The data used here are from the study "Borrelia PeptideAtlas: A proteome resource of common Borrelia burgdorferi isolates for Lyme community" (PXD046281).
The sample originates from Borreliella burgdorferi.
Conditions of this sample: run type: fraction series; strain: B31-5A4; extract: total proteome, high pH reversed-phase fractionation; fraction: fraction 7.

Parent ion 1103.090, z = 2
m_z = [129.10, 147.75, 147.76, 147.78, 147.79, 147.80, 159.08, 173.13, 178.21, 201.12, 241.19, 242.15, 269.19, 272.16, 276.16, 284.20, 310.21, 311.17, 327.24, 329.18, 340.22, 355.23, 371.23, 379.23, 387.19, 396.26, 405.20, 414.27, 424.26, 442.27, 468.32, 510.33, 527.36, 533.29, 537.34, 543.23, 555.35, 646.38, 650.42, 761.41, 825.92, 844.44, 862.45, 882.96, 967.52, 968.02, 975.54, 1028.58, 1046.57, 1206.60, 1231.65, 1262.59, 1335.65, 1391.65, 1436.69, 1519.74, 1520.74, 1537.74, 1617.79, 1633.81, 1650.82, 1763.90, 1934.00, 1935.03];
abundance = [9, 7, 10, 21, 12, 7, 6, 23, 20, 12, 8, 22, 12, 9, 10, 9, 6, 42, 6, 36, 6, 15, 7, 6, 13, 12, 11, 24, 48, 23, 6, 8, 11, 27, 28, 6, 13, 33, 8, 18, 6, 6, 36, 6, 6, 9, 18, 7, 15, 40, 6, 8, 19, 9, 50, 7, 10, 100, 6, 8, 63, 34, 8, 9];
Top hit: SIAGLLLTTEC(cam)AITDIKEEK
Confidence in the match: firm
Calculated monoisotopic mass: 2204.1610 Da | Explained intensity: 80% | Cleavages seen: 17 of 19
Marked peaks: {"y_2 +EK": 276.16, "y_3 +E": 405.20, "y_4 +K": 533.29, "y_5 +I": 646.38, "y_6 +D": 761.41, "y_7 +T": 862.45, "y_8 +I": 975.54, "y_9 +A": 1046.57, "y_10 +C(cam)": 1206.60, "y_11 +E": 1335.65, "y_12 +T": 1436.69, "y_13 +T": 1537.74, "y_14 +L": 1650.82, "y_14++": 825.92, "y_15 +L": 1763.90, "y_17++ +GL": 967.52, "b_2 +SI": 201.12, "b_3 +A": 272.16, "b_4 +G": 329.18, "b_5 +L": 442.27, "b_6 +L": 555.35, "y_1-H2O": 129.10, "y_3-H2O": 387.19, "y_7-H2O": 844.44, "y_13-H2O": 1519.74, "y_14-NH3": 1633.81, "b_4-H2O": 311.17, "b_5-H2O": 424.26, "b_6-H2O": 537.34, "b_7-H2O": 650.42, "a_2": 173.13, "a_5": 414.27, "a_6": 527.36, "int IAG": 242.15, "int GLL": 284.20, "int IAGL": 355.23, "int IKE": 371.23, "y_17++ 13C": 968.02, "y_13-H2O 13C": 1520.74}